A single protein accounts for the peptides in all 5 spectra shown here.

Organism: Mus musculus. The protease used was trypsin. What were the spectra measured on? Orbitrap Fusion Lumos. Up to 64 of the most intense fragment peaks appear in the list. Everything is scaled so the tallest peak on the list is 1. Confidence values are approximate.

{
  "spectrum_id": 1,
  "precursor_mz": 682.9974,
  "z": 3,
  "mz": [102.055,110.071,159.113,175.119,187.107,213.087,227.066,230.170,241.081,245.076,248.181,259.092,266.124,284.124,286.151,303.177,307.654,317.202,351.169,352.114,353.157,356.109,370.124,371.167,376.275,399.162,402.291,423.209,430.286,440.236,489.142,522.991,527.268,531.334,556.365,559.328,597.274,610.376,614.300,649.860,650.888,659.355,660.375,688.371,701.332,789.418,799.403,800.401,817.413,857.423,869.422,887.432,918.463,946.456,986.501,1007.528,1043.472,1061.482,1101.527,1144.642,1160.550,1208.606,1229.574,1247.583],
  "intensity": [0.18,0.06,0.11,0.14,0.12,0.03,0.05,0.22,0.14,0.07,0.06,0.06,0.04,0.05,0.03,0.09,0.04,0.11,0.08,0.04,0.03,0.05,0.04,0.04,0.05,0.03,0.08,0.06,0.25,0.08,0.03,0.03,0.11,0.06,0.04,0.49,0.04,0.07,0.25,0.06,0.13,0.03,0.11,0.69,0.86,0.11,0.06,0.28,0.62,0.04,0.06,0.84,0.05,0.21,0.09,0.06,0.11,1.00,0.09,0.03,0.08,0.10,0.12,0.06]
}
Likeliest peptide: [+229.1629]-SIEEEEDVSVSSSHQR [0.99]
Annotation:
b7 1061.48
y6 701.33
y8 887.43
b4 688.37
b5 817.41
b3 559.33
y7 800.40
b2 430.29
y5 614.30
tag ion 230.17
b6 946.46
imm. E 102.06
internal EE-H2O 241.08
y1 175.12
b9-H2O 1229.57
internal VS 187.11
a5 789.42
y4 527.27
internal VS-CO 159.11
b1 317.20
b7-H2O 1043.47
a4 660.38
y2 303.18
y10 1101.53
y9 986.50
a2 402.29
b8 1160.55
y6^2 351.17
y3 440.24
internal ED 245.08
b9 1247.58
a3 531.33
y3-NH3 423.21
imm. H 110.07
y8-H2O 869.42
b5-H2O 799.40
internal EE 259.09
a6 918.46
internal ED-H2O 227.07
internal HQ 266.12
y5^2 307.65
y5-NH3 597.27
y2-NH3 286.15
internal SHQ 353.16
internal SSSH 399.16

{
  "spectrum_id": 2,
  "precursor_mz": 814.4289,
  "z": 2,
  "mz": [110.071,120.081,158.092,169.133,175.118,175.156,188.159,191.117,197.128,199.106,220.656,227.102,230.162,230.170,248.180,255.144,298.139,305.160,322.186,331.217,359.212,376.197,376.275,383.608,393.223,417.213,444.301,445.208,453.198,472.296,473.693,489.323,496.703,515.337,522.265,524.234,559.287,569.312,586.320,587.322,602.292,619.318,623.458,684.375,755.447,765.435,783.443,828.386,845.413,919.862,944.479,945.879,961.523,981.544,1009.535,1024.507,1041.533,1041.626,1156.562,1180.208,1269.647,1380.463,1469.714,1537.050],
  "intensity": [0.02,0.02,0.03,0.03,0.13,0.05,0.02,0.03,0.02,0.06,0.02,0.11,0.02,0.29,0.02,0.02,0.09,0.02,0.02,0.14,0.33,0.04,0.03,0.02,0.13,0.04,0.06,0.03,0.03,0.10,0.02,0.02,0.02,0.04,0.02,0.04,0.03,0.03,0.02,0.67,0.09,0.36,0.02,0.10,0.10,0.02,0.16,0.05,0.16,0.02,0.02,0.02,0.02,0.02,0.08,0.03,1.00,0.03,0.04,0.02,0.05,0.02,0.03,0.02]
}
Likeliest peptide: [+229.1629]-ELDPVPEPEAFR [0.99]
Annotation:
y9 1041.53
b3 587.32
y5 619.32
b1 359.21
tag ion 230.17
y7 845.41
b5 783.44
a1 331.22
y3 393.22
y1 175.12
internal PE 227.10
b2 472.30
a5 755.45
b4 684.38
y5-NH3 602.29
internal PEA 298.14
b7 1009.54
internal PE-CO 199.11
a2 444.30
y7-NH3 828.39
y11 1269.65
y10 1156.56
internal PEPEA 524.23
y3-NH3 376.20
internal PEPE 453.20
y9-NH3 1024.51
internal PEAF 445.21
internal PV-CO 169.13
y1-NH3 158.09
b3-H2O 569.31
b5-H2O 765.44
y4 522.27
a7 981.54
imm. F 120.08
y2-NH3 305.16
y8 944.48
y2 322.19
internal PV 197.13

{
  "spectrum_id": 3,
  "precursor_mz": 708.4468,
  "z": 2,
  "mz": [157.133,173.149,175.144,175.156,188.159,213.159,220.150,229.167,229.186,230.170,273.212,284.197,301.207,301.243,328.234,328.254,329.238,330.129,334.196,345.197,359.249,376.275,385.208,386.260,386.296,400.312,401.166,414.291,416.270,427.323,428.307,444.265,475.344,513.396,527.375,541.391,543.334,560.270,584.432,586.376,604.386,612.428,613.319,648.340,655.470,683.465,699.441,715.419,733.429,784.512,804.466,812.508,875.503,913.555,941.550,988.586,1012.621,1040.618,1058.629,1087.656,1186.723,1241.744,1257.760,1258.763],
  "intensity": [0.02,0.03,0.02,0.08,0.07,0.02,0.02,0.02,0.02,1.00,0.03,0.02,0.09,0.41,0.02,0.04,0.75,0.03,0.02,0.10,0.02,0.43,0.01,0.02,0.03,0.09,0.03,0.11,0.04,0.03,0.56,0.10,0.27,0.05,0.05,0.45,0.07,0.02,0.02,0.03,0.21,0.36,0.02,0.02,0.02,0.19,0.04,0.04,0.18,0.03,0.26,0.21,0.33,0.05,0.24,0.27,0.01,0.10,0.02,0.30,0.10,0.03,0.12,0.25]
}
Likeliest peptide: [+229.1629]-VVLAAEEVK[+229.1629] [0.99]
Annotation:
tag ion 230.17
b1 329.24
b2 428.31
b3 541.39
y1 376.28
a1 301.24
b4 612.43
y6 875.50
y8 1087.66
y2 475.34
y7 988.59
y5 804.47
b7 941.55
b6 812.51
y3 604.39
b5 683.47
y4 733.43
b8 1040.62
a2 400.31
a3 513.40
a7 913.56
p-H2O^2 699.44
y4-H2O 715.42
internal AAEE 401.17
a6 784.51
internal AEE 330.13
y3-H2O 586.38
internal VLA 284.20
a4 584.43
a5 655.47
internal VL 213.16
y1-NH3 359.25
internal LAAE 385.21
a8 1012.62

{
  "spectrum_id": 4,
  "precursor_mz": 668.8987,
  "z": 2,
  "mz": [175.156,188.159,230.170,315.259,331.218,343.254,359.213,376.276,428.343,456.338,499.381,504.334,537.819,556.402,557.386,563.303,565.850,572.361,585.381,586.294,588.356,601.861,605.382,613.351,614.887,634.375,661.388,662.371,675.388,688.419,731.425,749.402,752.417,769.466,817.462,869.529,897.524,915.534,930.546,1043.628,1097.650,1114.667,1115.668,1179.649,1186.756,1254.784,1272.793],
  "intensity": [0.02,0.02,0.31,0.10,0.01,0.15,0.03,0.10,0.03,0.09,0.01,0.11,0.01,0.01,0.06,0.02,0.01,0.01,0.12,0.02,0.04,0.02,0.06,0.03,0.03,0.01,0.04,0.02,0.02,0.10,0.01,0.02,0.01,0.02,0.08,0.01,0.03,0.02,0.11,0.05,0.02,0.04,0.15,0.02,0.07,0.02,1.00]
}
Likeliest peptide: [+229.1629]-LLEM[+15.9949]TQK[+229.1629] [0.99]
Annotation:
tag ion 230.17
b1 343.25
b3 585.38
y6-CH4SO 930.55
y2 504.33
y1 376.28
a1 315.26
y4-CH4SO 688.42
b2 456.34
y5-CH4SO 817.46
y3 605.38
a3 557.39
y3-NH3 588.36
b6-CH4SO 897.52
a2 428.34
b5-CH4SO 769.47
y4 752.42

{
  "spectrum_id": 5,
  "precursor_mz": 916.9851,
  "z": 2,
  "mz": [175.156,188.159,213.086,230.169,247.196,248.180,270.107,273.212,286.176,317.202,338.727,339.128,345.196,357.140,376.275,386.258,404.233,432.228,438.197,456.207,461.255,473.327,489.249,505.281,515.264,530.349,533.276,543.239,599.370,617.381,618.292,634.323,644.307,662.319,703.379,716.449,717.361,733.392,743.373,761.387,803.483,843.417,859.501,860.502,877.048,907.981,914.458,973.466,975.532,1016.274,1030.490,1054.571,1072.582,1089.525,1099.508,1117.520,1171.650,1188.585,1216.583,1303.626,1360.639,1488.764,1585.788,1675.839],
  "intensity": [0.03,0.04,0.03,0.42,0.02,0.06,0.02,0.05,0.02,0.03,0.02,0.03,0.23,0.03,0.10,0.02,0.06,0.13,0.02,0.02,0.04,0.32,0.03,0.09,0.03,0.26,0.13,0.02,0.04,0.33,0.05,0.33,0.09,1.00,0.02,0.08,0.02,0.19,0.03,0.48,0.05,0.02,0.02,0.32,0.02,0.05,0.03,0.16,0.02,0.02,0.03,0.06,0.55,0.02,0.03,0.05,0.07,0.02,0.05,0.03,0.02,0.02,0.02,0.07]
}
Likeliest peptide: [+229.1629]-DSTEVPDGSVSGPK[+229.1629] [0.99]
Annotation:
b4 662.32
y9 1072.58
b5 761.39
tag ion 230.17
a4 634.32
y4 617.38
y7 860.50
y2 473.33
y3 530.35
b1 345.20
a5 733.39
b7 973.47
b3 533.28
b2 432.23
y1 376.28
a3 505.28
b4-H2O 644.31
y5 716.45
y10 1171.65
a2 404.23
y9-H2O 1054.57
b10 1216.58
b9 1117.52
y6 803.48
p-H2O^2 907.98
y4-H2O 599.37
b9-H2O 1099.51
internal PD 213.09
internal PDGS 357.14
b3-H2O 515.26
b11 1303.63
b5-H2O 743.37
b8 1030.49
a1 317.20
a9 1089.53
internal PDGSVS 543.24
internal PDG 270.11
internal PDGSV 456.21
b12 1360.64
y8 975.53
y13 1488.76
a10 1188.59

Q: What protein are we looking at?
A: Transport and Golgi organization protein 1 homolog (Mia3, Q8BI84).